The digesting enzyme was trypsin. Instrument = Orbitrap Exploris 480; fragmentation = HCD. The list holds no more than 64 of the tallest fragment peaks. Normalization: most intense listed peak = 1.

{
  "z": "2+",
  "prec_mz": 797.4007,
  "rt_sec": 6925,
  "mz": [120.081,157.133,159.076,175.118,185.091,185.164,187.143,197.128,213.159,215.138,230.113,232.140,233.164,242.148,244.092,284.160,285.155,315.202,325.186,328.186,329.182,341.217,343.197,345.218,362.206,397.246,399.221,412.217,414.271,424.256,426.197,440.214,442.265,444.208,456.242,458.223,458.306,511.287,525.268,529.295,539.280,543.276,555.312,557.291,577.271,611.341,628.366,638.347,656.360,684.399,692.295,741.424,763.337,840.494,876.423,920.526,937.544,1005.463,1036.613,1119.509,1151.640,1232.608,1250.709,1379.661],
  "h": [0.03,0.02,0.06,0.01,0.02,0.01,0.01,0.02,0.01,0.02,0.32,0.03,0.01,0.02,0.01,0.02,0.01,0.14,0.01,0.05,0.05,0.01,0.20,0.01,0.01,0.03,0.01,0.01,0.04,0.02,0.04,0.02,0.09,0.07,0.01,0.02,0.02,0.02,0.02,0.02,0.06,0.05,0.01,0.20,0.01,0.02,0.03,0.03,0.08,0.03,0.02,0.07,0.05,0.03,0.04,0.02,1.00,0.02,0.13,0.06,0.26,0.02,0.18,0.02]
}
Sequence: ITFINEIADLC(cam)ER
Confidence: fairly confident
Modified residues: carbamidomethylation on C11
Calculated monoisotopic mass: 1592.7868 Da
Precursor error: +0.0 ppm
Explained intensity: 8%
Bonds covered: 9 of 12
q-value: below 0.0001
Precursor neutral mass: 1592.787 Da
Order not fixed by the main ion series: I1-T2, L10-E12
Ion assignments:
120.081,immonium F
175.118,y1
187.143,a2
197.128,b2-H2O
215.138,b2
362.206,b3
577.271,y4
692.295,y5
763.337,y6
876.423,y7
1005.463,y8
1119.509,y9
1379.661,y11
Likely co-fragmented peptide: TGAIVDVPVGPELLGR, charge 2, m/z 796.95; its peaks: b2 159.076, b3 230.113, y2 232.140, b4 343.197, b5 442.265, y4 458.306, b6 557.291, b7 656.360, y6 684.399, y7 741.424, y8 840.494, y9 937.544, y10 1036.613, y11 1151.640, y12 1250.709